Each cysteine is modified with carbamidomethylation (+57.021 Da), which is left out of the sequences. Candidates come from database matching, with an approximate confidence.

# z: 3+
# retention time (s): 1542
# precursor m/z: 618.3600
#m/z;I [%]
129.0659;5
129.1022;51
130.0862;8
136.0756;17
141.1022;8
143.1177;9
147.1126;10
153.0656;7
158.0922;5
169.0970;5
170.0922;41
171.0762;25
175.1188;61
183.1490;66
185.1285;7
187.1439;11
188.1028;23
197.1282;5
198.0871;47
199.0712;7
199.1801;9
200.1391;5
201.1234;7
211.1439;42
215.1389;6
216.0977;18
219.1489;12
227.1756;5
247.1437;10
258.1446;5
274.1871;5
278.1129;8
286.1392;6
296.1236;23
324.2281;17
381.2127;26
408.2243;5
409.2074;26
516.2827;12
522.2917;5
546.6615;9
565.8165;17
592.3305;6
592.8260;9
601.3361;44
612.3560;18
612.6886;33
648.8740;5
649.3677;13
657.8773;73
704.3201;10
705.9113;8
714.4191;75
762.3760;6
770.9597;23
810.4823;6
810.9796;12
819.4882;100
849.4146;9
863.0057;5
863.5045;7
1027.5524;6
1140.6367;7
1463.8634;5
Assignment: QSPIIIAVTNKELRDR, 99%
Elemental formula: C80H141N25O25 | Calculated monoisotopic mass: 1852.0530 Da | Backbone bonds with an ion: 9 of 15 | Observed mass: 1852.058 Da | Stretches of unproven order: T9-D15
Fragment ions: 819.4882 -> y14 2+ | 714.4191 -> y12 2+ | 657.8773 -> y11 2+ | 183.1490 -> internal PI-CO | 175.1188 -> y1 | 198.0871 -> b2-H2O | 601.3361 -> y10 2+ | 211.1439 -> internal PI | 612.6886 -> precursor-H2O 3+ iso1 | 409.2074 -> b4-NH3 | 188.1028 -> a2 | 296.1236 -> b3-NH3 | 770.9597 -> y13 2+ | 612.3560 -> precursor-H2O 3+ | 216.0977 -> b2 | 324.2281 -> internal PII | 565.8165 -> y9 2+ | 649.3677 -> y11-NH3 2+ | 810.9796 -> y14-NH3 2+ | 516.2827 -> y8 2+ | 199.1801 -> internal II-CO | 546.6615 -> y14 3+ | 592.8260 -> y10-NH3 2+ | 705.9113 -> y12-NH3 2+ | 185.1285 -> internal IA | 199.0712 -> b2-NH3 | 201.1234 -> internal VT | 863.5045 -> y15 2+ iso1 | 592.3305 -> y10-H2O 2+ | 810.4823 -> y14-H2O 2+ | 258.1446 -> internal KE | 408.2243 -> b4-H2O | 227.1756 -> internal II | 648.8740 -> y11-H2O 2+ | 522.2917 -> b5-NH3 | 863.0057 -> y15 2+ | 158.0922 -> y1-NH3

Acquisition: Organism(s): Roseburia intestinalis L1-82. The sample: strain: L1-82; genome: PRJNA30005; medium: YCFA with 0.5% glucose; time: mid-exponential phase. Protein cleavage by trypsin. MS2 spectra: HCD, acquired on Q Exactive.